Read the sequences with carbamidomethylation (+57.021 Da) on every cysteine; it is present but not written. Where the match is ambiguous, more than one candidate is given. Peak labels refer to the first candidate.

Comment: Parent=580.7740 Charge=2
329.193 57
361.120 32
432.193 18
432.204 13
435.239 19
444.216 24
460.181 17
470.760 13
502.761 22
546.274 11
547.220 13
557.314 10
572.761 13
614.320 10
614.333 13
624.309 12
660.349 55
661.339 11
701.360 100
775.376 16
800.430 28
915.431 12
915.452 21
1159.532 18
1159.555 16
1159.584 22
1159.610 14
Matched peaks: 329.193 = y3 +PGR | 444.216 = y4 +D | 557.314 = y5 +I | 614.320 = y6 +G | 701.360 = y7 +S | 800.430 = y8 +V | 915.452 = y9 +D | 361.120 = b3 +MND | 460.181 = b4 +V | 547.220 = b5 +S | 432.193 = a4
Best match: MNDVSGIDPGR - secure
Mods: none
Molecular formula: C46H77N15O18S
Theoretical neutral mass: 1159.5292 Da
Share of listed intensity explained: 54%
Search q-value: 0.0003
Measured neutral mass: 1159.533 Da

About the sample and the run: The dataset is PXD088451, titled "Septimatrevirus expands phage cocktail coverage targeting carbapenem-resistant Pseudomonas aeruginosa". The protease here was trypsin. Source instrument: timsTOF HT.